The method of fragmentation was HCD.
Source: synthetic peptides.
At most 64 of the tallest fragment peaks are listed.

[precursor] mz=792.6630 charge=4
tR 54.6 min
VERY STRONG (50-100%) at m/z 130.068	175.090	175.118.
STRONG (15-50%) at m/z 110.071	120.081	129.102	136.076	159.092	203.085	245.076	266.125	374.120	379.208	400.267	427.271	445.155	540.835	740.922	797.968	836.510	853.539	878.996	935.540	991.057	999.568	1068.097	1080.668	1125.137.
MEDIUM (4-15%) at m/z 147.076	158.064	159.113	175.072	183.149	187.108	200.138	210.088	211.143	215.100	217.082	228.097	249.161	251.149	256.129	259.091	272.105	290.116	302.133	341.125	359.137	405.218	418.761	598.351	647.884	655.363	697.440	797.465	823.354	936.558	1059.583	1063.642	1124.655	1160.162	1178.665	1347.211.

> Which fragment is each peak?
y(1) +R = 175.12 | y(3) +PK = 400.27 | y(7) = 853.54 | y(7)++ = 427.27 | y(9) +NI = 1080.67 | y(9)++ = 540.84 | y(10)++ +D = 598.35 | y(11)++ +V = 647.88 | y(12)++ +W = 740.92 | y(13)++ +L = 797.47 | y(14)++ +Y = 879.00 | y(15)++ +L = 935.54 | y(16)++ +Q = 999.57 | y(17)++ +H = 1068.10 | y(19)++ +AL = 1160.16 | b(2) +MA = 203.09 | b(3) +S = 290.12 | y(7)-NH3 = 836.51 | y(7)-NH3++ = 418.76 | y(9)-NH3 = 1063.64 | y(10)-NH3 = 1178.67 | y(16)-NH3++ = 991.06 | y(17)-NH3++ = 1059.58 | b(3)-H2O = 272.11 | b(4)-H2O = 359.14 | a(2) = 175.09 | internal-SS-CO = 147.08 | internal-SV-CO = 159.11 | internal-SS = 175.07 | internal-IP-CO = 183.15 | internal-SV = 187.11 | internal-IP = 211.14 | internal-VD = 215.10 | internal-DE-CO = 217.08 | internal-DE = 245.08 | internal-LH = 251.15 | internal-EE = 259.09 | internal-HQ = 266.13 | internal-SVD = 302.13 | internal-DEE = 374.12 | internal-LHQ = 379.21 | internal-DEEA = 445.16 | imm(H) = 110.07 | imm(Y) = 136.08 | imm(W) = 159.09 | y(13)++ isotope = 797.97

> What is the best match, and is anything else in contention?
MASSVDEEALHQLYLWVDNIPLSRPKR
Confidence: high, 99%